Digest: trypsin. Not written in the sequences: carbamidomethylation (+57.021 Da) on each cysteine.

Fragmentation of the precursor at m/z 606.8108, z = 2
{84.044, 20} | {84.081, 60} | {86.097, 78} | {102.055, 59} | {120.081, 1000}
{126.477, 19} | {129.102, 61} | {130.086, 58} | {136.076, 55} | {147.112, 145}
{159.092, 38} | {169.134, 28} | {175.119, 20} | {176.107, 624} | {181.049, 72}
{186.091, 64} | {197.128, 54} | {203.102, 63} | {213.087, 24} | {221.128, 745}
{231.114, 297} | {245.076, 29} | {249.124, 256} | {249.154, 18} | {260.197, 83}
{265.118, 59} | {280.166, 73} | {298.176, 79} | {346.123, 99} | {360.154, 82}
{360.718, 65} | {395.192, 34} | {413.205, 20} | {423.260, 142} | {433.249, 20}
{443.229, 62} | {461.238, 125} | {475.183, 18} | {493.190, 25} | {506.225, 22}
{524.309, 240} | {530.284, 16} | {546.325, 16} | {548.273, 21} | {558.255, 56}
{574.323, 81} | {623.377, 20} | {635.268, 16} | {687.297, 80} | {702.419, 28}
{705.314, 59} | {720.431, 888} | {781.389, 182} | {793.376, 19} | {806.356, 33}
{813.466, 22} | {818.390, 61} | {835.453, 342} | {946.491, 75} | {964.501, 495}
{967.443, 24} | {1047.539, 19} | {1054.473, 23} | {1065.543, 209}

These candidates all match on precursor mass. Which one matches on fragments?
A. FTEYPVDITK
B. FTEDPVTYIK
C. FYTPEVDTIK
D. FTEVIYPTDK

Chosen: B (FTEDPVTYIK). Number of matched b and y ions: 5 for A, 12 for B, 3 for C and 5 for D.

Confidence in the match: 99%
Matched peaks: immonium E-18 84.044, immonium K-17 84.081, immonium L/I 86.097, immonium E 102.055, immonium F 120.081, y1-18 129.102, y1-17 130.086, immonium Y 136.076, y1 147.112, internal PV-28 169.134, internal PV 197.128, internal DP 213.087, a2 221.128, b2-18 231.114, internal ED 245.076, b2 249.124, y2 260.197, internal TY 265.118, internal PVT-18 280.166, internal PVT 298.176, internal TED 346.123, b3-18 360.154, y6^2+ 360.718, internal DPVT 413.205, y3 423.260, internal PVTY 461.238, b4-18 475.183, b4 493.190, y4 524.309, internal PVTYI 574.323, y5 623.377, y6-18 702.419, y6 720.431, y7 835.453, y8-18 946.491, y8 964.501, y9-18 1047.539, y9 1065.543